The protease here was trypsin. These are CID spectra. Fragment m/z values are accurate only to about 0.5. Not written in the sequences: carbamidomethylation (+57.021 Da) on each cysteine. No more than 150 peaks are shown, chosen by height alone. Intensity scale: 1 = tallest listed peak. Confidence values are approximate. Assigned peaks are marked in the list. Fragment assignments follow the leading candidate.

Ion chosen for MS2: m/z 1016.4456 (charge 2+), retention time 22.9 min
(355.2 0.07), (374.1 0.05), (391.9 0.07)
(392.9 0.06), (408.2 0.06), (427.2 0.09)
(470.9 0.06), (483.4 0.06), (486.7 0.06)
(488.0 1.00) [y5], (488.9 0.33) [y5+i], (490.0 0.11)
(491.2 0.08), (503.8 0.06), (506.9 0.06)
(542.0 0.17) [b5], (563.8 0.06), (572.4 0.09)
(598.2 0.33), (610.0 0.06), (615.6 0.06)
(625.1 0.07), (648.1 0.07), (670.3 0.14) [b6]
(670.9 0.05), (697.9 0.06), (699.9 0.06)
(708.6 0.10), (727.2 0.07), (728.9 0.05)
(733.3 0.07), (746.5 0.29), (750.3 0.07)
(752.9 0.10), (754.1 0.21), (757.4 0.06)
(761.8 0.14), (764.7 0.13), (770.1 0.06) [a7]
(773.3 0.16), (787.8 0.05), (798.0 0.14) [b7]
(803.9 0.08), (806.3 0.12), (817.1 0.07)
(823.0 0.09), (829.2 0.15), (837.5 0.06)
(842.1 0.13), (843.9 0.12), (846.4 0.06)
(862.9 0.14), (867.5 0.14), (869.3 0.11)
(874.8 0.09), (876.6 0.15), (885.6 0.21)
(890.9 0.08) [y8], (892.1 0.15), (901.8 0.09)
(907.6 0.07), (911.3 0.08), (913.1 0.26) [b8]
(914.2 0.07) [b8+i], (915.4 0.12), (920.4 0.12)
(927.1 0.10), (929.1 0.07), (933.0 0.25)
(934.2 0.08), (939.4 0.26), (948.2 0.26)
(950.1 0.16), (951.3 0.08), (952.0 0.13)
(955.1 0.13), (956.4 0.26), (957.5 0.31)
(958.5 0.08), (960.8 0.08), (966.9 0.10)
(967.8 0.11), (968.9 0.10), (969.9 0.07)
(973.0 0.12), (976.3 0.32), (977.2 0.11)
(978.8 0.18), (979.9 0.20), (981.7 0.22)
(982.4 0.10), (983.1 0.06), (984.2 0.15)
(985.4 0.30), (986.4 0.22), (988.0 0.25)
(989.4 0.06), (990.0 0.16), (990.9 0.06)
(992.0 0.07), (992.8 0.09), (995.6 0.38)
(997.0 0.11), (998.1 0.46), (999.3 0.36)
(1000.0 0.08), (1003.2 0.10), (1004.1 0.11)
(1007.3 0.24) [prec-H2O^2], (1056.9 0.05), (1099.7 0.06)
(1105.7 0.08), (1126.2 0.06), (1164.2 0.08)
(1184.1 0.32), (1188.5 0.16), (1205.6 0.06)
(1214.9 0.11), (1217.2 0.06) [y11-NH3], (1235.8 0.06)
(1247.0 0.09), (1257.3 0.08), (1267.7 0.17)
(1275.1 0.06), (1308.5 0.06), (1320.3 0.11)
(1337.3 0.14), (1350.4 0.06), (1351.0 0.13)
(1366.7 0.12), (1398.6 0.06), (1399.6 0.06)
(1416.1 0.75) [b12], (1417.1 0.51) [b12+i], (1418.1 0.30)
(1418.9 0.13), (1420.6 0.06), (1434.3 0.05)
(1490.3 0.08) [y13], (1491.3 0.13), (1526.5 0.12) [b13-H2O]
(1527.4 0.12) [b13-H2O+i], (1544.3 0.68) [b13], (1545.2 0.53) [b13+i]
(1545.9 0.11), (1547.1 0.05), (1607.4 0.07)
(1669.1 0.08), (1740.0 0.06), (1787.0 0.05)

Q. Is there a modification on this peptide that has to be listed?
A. No modification to report.

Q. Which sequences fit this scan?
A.
1. APEEDKKDVECDQPPSST 0.95